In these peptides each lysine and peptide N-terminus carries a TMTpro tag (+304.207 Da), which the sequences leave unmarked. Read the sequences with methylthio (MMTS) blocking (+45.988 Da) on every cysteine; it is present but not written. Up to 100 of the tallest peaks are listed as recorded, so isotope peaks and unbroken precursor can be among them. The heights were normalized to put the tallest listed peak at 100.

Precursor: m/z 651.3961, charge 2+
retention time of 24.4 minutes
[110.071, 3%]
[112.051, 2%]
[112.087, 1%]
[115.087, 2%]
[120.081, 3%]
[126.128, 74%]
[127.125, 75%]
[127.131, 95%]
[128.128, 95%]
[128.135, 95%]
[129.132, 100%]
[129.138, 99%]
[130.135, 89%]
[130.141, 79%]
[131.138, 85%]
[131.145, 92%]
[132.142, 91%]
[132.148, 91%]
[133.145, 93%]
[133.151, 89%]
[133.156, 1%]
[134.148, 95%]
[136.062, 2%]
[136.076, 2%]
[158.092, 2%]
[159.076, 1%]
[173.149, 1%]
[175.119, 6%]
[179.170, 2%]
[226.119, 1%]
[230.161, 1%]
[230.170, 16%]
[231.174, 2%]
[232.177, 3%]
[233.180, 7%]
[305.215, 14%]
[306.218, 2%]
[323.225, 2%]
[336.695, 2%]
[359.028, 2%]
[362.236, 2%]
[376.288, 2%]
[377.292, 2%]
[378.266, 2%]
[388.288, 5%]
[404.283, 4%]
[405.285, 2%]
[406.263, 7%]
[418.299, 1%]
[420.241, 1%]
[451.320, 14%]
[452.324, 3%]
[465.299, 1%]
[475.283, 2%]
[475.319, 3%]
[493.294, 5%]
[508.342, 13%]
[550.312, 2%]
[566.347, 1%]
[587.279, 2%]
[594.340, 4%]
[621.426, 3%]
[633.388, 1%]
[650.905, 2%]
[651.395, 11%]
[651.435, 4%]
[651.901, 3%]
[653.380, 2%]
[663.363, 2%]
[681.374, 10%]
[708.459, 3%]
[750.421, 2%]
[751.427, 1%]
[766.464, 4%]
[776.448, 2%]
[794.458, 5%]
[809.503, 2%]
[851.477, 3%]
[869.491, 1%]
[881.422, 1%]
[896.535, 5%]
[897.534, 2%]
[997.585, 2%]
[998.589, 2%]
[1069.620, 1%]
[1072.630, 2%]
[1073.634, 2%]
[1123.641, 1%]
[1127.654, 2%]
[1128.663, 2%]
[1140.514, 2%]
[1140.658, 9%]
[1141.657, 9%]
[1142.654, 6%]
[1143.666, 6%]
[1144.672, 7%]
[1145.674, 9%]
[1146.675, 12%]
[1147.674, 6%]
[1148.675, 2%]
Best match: TSTSLGK - 99%
Modifications: only the fixed ones | Matched intensity: 89% | Bonds covered: 6 of 6 | Neutral mass: 1300.778 Da | Residues the ladder does not order: none
Ions assigned: 126.128 reporter ion, 127.125 reporter ion, 127.131 reporter ion, 128.128 reporter ion, 128.135 reporter ion, 129.132 reporter ion, 129.138 reporter ion, 130.135 reporter ion, 130.141 reporter ion, 131.138 reporter ion, 131.145 reporter ion, 132.142 reporter ion, 132.148 reporter ion, 133.145 reporter ion, 133.151 reporter ion, 133.156 reporter ion, 134.148 reporter ion, 305.215 intact tag, 306.218 intact tag isotope, 378.266 a1, 406.263 b1, 451.320 y1, 452.324 y1 isotope, 465.299 a2, 475.283 b2-H2O, 493.294 b2, 508.342 y2, 566.347 a3, 594.340 b3, 621.426 y3, 651.395 precursor++, 651.901 precursor++ isotope, 653.380 a4, 663.363 b4-H2O, 681.374 b4, 708.459 y4, 766.464 a5, 776.448 b5-H2O, 794.458 b5, 809.503 y5, 851.477 b6, 896.535 y6, 897.534 y6 isotope

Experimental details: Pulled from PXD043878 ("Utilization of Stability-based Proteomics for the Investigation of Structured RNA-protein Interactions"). Source organism: Homo sapiens. Digest: trypsin. Instrument = Orbitrap Exploris 480; fragmentation = HCD.